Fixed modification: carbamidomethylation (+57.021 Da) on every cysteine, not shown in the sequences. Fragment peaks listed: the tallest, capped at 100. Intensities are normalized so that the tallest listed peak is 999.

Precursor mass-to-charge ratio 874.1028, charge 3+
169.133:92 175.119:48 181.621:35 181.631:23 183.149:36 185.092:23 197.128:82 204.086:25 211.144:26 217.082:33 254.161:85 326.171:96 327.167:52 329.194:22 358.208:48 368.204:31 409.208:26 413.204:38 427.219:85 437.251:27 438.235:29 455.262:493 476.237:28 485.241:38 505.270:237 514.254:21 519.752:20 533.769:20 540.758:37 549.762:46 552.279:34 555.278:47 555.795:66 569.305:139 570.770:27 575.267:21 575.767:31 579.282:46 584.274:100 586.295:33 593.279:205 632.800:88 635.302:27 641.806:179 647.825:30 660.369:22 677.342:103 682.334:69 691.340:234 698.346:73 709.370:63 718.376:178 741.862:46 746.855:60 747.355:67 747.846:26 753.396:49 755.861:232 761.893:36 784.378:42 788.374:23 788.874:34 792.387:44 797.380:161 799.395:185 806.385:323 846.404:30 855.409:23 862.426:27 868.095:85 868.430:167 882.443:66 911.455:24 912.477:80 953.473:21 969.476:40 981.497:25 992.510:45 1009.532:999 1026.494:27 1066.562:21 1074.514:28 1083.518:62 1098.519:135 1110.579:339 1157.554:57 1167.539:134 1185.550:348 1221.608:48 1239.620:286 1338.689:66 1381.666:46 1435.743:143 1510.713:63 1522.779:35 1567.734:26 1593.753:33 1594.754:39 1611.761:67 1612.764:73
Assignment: RPNKQEESESPVETPLTENPPNK [confident]
Mods: none | Molecular formula: C110H178N32O42 | Theoretical neutral mass: 2619.2776 Da | Precursor mass error: +3.4 ppm | Intensity explained: 89% | Bond coverage: 17 of 22 | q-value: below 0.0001 | Source protein: non-specific serine/threonine protein kinase (Srpk1, A0A9J7F0Y2) | Neutral mass: 2619.287 Da
Peak annotations:
m/z 169.133: PV-CO internal
m/z 183.149: PL-CO internal
m/z 185.092: SP internal
m/z 197.128: PV internal
m/z 211.144: PL internal
m/z 217.082: ES internal
m/z 254.161: b2
m/z 326.171: PVE internal
m/z 358.208: y3
m/z 368.204: b3
m/z 413.204: ESPV internal
m/z 427.219: PVET internal
m/z 437.251: y4-H2O
m/z 438.235: y4-NH3
m/z 455.262: y4
m/z 476.237: b8-H2O²⁺
m/z 485.241: b8²⁺
m/z 505.270: y9²⁺
m/z 540.758: b9-H2O²⁺
m/z 549.762: b9²⁺
m/z 552.279: y5-NH3
m/z 555.278: PLTEN internal
m/z 555.795: y10²⁺
m/z 569.305: y5
m/z 584.274: b10-H2O²⁺
m/z 593.279: b10²⁺
m/z 632.800: b11-H2O²⁺
m/z 641.806: b11²⁺
m/z 682.334: b12-H2O²⁺
m/z 691.340: b12²⁺
m/z 698.346: y6
m/z 709.370: y13-H2O²⁺
m/z 718.376: y13²⁺
m/z 746.855: b13-H2O²⁺
m/z 747.355: b13-H2O²⁺ 13C
m/z 753.396: b6
m/z 755.861: b13²⁺
m/z 761.893: y14²⁺
m/z 797.380: b14-H2O²⁺
m/z 799.395: y7
m/z 806.385: b14²⁺
m/z 846.404: b15-NH3²⁺
m/z 868.095: p-H2O³⁺
m/z 868.430: p-NH3³⁺
m/z 882.443: b7
m/z 911.455: b16²⁺
m/z 912.477: y8
m/z 969.476: b8
m/z 992.510: y9-NH3
m/z 1009.532: y9
m/z 1026.494: b18²⁺
m/z 1074.514: b19-H2O²⁺
m/z 1083.518: b19²⁺
m/z 1098.519: b9
m/z 1110.579: y10
m/z 1157.554: a10
m/z 1167.539: b10-H2O
m/z 1185.550: b10
m/z 1221.608: y11-H2O
m/z 1239.620: y11
m/z 1338.689: y12
m/z 1381.666: b12
m/z 1435.743: y13
m/z 1510.713: b13
m/z 1522.779: y14
m/z 1593.753: b14-H2O
m/z 1594.754: b14-H2O 13C
m/z 1611.761: b14
m/z 1612.764: b14 13C

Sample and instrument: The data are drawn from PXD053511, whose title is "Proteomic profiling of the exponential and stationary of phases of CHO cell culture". This one is from Cricetulus griseus. Sample details: strain: CHO-K1GS (non-antibody producing); material: cell pellet; medium: CD FortiCHO with 4 mM L-glutamine; treatment: cycloheximide before harvest; dose: 100 µg/ml for 5 min; time: 96 h (exponential phase). Peptides were produced with trypsin as the protease. Acquisition details: instrument Orbitrap Eclipse, fragmentation HCD.